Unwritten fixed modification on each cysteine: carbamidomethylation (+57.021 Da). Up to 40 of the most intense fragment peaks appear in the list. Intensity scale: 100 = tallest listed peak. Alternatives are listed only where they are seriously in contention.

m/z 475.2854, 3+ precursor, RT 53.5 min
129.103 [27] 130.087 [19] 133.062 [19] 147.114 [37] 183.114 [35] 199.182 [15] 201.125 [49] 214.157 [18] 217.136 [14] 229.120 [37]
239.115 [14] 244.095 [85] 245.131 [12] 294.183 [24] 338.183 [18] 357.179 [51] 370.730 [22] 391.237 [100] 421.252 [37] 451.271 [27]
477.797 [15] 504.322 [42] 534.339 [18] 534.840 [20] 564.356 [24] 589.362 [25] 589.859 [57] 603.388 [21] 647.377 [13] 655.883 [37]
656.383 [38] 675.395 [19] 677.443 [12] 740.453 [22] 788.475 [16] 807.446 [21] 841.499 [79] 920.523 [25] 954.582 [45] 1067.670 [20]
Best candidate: LDQLITHVLPFK (0.99)
Molecular formula: C68H110N16O17; Matched intensity: 85%; Observed mass: 1422.834 Da; Residues the ladder does not order: none
Ions assigned:
- y1-H2O, 129.103
- y1-NH3, 130.087
- y1, 147.114
- a2, 201.125
- PF-CO internal, 217.136
- b2, 229.120
- TH internal, 239.115
- DQ internal, 244.095
- PF internal, 245.131
- y2, 294.183
- THV internal, 338.183
- b3, 357.179
- y6 2+, 370.730
- y3, 391.237
- y7 2+, 421.252
- ITHV internal, 451.271
- y8 2+, 477.797
- y4, 504.322
- y9 2+, 534.339
- y9 2+ 13C, 534.840
- y10-H2O 2+, 589.362
- y10-NH3 2+, 589.859
- y5, 603.388
- y11-NH3 2+, 647.377
- y11 2+, 655.883
- y11 2+ 13C, 656.383
- y6, 740.453
- y7, 841.499
- b8, 920.523
- y8, 954.582
- y9, 1067.670

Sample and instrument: This one is from Homo sapiens. Method used for fragmentation: HCD.